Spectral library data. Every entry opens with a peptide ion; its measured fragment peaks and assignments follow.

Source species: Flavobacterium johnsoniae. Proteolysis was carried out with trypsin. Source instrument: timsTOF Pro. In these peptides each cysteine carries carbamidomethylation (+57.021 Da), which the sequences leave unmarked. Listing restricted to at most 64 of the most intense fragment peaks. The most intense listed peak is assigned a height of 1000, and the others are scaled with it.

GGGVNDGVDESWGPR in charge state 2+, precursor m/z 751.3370
- 243.143|78
- 271.142|44 [b4]
- 286.111|49
- 312.163|29 [y3-NH3]
- 329.194|66 [y3]
- 368.162|41 [b5-NH3]
- 385.186|60 [b5]
- 386.167|37 [internal GVND]
- 437.194|28
- 455.181|27
- 482.201|26 [b6-H2O]
- 483.184|93 [b6-NH3]
- 485.234|35
- 500.212|196 [b6]
- 515.277|96 [y4]
- 525.652|24
- 528.204|27
- 540.205|225 [b7-NH3]
- 542.232|34
- 543.261|95
- 557.232|58 [b7]
- 559.742|38
- 586.757|26
- 593.269|29
- 602.305|233 [y5]
- 607.268|43 [y11-H2O²⁺]
- 611.285|31
- 616.270|102 [y11²⁺]
- 618.194|27
- 619.312|28
- 628.306|75 [a8]
- 629.295|24
- 639.277|102 [b8-NH3]
- 655.775|41
- 656.301|114 [b8]
- 665.807|32 [y12²⁺]
- 679.290|33
- 691.311|25
- 715.326|32
- 731.348|119 [y6]
- 733.209|47
- 734.311|29
- 737.285|26
- 744.333|74
- 771.331|76 [b9]
- 828.366|48 [y7-H2O]
- 846.375|832 [y7]
- 849.350|35
- 924.099|72
- 924.421|25
- 924.767|26
- 945.450|29 [y8]
- 946.448|52
- 978.167|33
- 1002.462|438 [y9]
- 1067.041|24
- 1100.465|26 [y10-NH3]
- 1117.486|324 [y10]
- 1214.492|29 [y11-NH3]
- 1231.529|224 [y11]
- 1387.628|75 [y13]
- 1465.631|138
- 1484.654|268
- 1501.670|1000 [p]
Confidence in the match: high, 99%

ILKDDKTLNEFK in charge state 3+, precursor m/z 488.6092
- 244.108|130
- 272.126|170
- 294.181|167 [y2]
- 296.108|75
- 355.268|85 [b3]
- 380.187|210
- 393.152|82
- 398.736|78 [b7-H2O²⁺]
- 407.878|180
- 414.218|79
- 416.752|82
- 417.554|87
- 425.146|75
- 431.205|104
- 433.190|80
- 449.583|104
- 450.762|89
- 455.721|86
- 464.733|118
- 467.187|85
- 472.245|116
- 515.259|93
- 526.255|87
- 531.312|90
- 538.274|148
- 552.752|80
- 588.295|133
- 590.277|183
- 610.807|238 [y10-NH3²⁺]
- 623.325|345
- 640.337|216
- 643.286|87
- 650.357|460 [y5]
- 653.316|136
- 665.379|94
- 675.869|76 [y11²⁺]
- 676.374|278
- 689.363|98
- 692.369|76
- 701.314|75
- 717.294|141
- 733.390|169 [y6-H2O]
- 742.385|91
- 751.395|353 [y6]
- 781.370|86
- 787.404|140
- 801.404|80
- 811.415|116
- 815.432|91
- 832.431|80
- 844.438|752
- 847.375|102
- 854.453|77
- 879.499|86 [y7]
- 919.427|167
- 926.391|77
- 959.448|106
- 964.448|85
- 994.525|263 [y8]
- 1091.543|206 [y9-H2O]
- 1109.537|524 [y9]
- 1201.682|109
- 1205.597|75
- 1237.643|1000 [y10]
Confidence in the match: high, 99%

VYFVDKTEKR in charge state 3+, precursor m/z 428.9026
- 247.145|42 [internal FV]
- 270.989|46
- 276.162|43
- 283.146|71
- 288.197|56
- 307.490|86
- 312.122|62
- 317.550|47
- 322.198|37 [y5-H2O²⁺]
- 326.192|32
- 335.124|34
- 357.672|44
- 375.715|46
- 377.189|53
- 383.660|40
- 389.216|42
- 392.170|34
- 398.242|59
- 438.253|77 [y7²⁺]
- 449.207|42
- 460.214|39
- 484.223|76
- 503.278|42 [y8-NH3²⁺]
- 508.289|37
- 513.292|49
- 517.271|33
- 525.304|41
- 530.233|60
- 533.308|500 [y4]
- 542.282|43
- 548.284|185
- 556.298|33
- 557.797|41
- 583.276|47
- 598.305|31
- 602.315|57
- 607.426|66
- 616.368|42
- 618.198|50
- 618.406|48
- 627.329|54
- 643.386|95 [y5-H2O]
- 661.400|565 [y5]
- 684.334|40
- 687.328|67
- 703.358|39
- 708.376|33
- 719.393|38
- 724.341|43
- 727.323|49
- 730.418|40
- 754.379|89
- 758.398|164
- 761.367|45
- 776.428|1000 [y6]
- 831.449|89
- 842.443|31
- 848.401|54
- 862.624|35
- 875.501|247 [y7]
- 965.485|34
- 989.536|64
- 1022.572|467 [y8]
- 1186.633|79
Confidence in the match: high, 99%

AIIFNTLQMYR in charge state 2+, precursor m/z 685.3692
- 233.167|25 [internal IF-CO]
- 261.159|47 [internal IF]
- 298.212|130 [b3]
- 334.184|33
- 335.181|25
- 338.183|33 [y2]
- 375.221|29
- 417.293|31
- 445.279|47 [b4]
- 446.272|19
- 469.225|116 [y3]
- 476.251|51 [internal IFNT]
- 504.785|58
- 505.776|26
- 527.760|107 [y8-H2O²⁺]
- 529.245|69
- 536.764|62 [y8²⁺]
- 559.334|23 [b5]
- 561.338|37
- 571.332|28
- 580.251|32 [y4-NH3]
- 582.253|31
- 584.299|71 [y9-H2O²⁺]
- 584.796|132 [y9-NH3²⁺]
- 589.334|47
- 594.319|27
- 597.283|263 [y4]
- 599.278|33
- 600.359|29
- 615.355|20
- 642.365|69 [b6-H2O]
- 661.376|23
- 676.363|46 [p-H2O²⁺]
- 687.353|27
- 710.365|306 [y5]
- 713.437|25
- 755.449|22 [b7-H2O]
- 757.443|19
- 773.414|50
- 780.405|26
- 793.407|38 [y6-H2O]
- 800.468|96
- 811.414|324 [y6]
- 813.412|21
- 824.353|24
- 827.533|74
- 879.464|33
- 907.448|42 [y7-H2O]
- 908.432|117 [y7-NH3]
- 923.421|22
- 925.451|677 [y7]
- 928.470|22
- 928.526|31
- 1025.577|1000
- 1032.537|33 [b9]
- 1036.516|131
- 1055.500|178 [y8-NH3]
- 1072.524|769 [y8]
- 1076.523|62
- 1133.557|50
- 1168.577|39 [y9-NH3]
- 1185.603|504 [y9]
- 1188.671|21
- 1223.624|76
Confidence in the match: high, 99%